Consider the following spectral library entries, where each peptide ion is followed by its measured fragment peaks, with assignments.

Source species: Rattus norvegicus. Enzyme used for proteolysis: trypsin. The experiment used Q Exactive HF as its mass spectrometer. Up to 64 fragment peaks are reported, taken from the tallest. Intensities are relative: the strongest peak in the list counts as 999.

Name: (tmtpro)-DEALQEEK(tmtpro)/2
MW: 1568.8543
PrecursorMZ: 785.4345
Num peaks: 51
175.119 11
230.170 77
232.177 14
233.180 29
305.214 49 whole tag
323.225 23
388.288 22
420.241 90 b1
451.320 91 y1
521.289 16 a2
549.284 83 b2
580.362 72 y2
592.326 24 a3
620.321 124 b3
691.395 15 y3-H2O
705.411 28 a4
709.405 84 y3
733.405 128 b4
750.432 12
776.430 40 p-H2O^2
819.452 16 y4-H2O
820.436 31 y4-NH3
833.469 19 a5
837.464 96 y4
861.463 114 b5
950.548 58 y5
962.512 14 a6
990.505 120 b6
995.511 11
1021.585 47 y6
1091.552 11 a7
1109.534 12
1119.549 92 b7
1132.614 16 y7-H2O
1137.559 26
1150.627 63 y7
1182.572 12
1185.581 12
1265.655 51
1322.681 12
1337.690 27
1340.699 51
1379.706 15
1391.704 60
1395.721 93
1408.724 462
1412.737 663
1437.724 11
1442.742 16
1552.833 26
1569.861 999 p
Match probability: 99%

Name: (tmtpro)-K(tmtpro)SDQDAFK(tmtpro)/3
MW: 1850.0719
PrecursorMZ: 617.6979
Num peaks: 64
110.071 72
181.108 19
209.103 30
230.170 104
232.177 18
233.180 40
305.214 43 whole tag
323.225 28
388.288 25
451.320 99 y1
576.379 26
580.393 18
582.398 23
598.388 68 y2
669.426 154 y3
709.894 18
737.516 37 b1
778.438 20
779.440 50
782.451 42
784.455 98 y4
895.484 32 y5-NH3
912.512 90 y5
939.575 162 b3
1021.523 56
1027.542 171 y6
1092.563 17
1096.575 55
1114.571 73 y7
1182.661 218 b5
1216.648 18
1239.631 25
1244.645 62
1253.699 96 b6
1372.773 26 a7
1385.740 22
1400.768 65 b7
1457.771 43
1465.797 78
1511.786 59
1518.813 52
1523.821 40
1527.806 97
1530.806 258
1534.828 39
1536.830 141
1538.834 86
1539.842 220
1542.843 105
1546.873 55
1557.797 41
1568.839 32
1603.894 18
1618.906 45
1621.917 64
1624.881 26
1628.893 53
1672.922 36
1676.939 98
1689.941 553
1694.957 999
1721.949 68
1786.017 36
1850.077 483
Match probability: 99%